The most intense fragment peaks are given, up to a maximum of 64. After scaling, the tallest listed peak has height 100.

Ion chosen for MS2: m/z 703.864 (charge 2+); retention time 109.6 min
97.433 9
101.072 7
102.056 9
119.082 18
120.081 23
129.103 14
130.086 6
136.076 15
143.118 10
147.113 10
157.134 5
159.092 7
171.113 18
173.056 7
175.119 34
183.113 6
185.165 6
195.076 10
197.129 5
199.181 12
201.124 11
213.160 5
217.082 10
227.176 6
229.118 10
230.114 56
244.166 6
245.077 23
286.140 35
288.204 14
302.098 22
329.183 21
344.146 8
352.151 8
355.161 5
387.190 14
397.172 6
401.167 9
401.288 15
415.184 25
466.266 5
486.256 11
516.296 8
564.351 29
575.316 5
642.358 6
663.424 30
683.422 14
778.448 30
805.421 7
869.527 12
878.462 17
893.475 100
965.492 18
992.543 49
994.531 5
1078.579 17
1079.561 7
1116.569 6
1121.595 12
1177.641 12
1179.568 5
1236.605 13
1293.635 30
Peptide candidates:
#1 LGDEVDDVYLIR [very high]
Modified residues: none
Calculated monoisotopic mass: 1405.7089 Da
Share of listed intensity explained: 61%
Protein's organism: Mus musculus
Neutral mass: 1405.713 Da
Order not fixed by the main ion series: none
Assigned peaks: y1 +R (175.12), y2 +I (288.20), y3 +L (401.29), y4 +Y (564.35), y5 +V (663.42), y6 +D (778.45), y7 +D (893.48), y8 +V (992.54), y9 +E (1121.60), y10 +D (1236.61), y11 +G (1293.64), b2 +LG (171.11), b3 +D (286.14), b4 +E (415.18), b4-H2O (397.17), a2 (143.12), a4 (387.19), internal GD (173.06), internal LI-CO (199.18), internal EV-CO (201.12), internal DE-CO (217.08), internal LI (227.18), internal EV (229.12), internal DE (245.08), internal GDE (302.10), internal DEV (344.15), internal GDEV (401.17), imm E (102.06), imm Y (136.08)

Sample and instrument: Taxonomy: Mus musculus. Enzymatic digestion was performed using trypsin. For these measurements the instrument was Q Exactive Plus and fragmentation was done by HCD.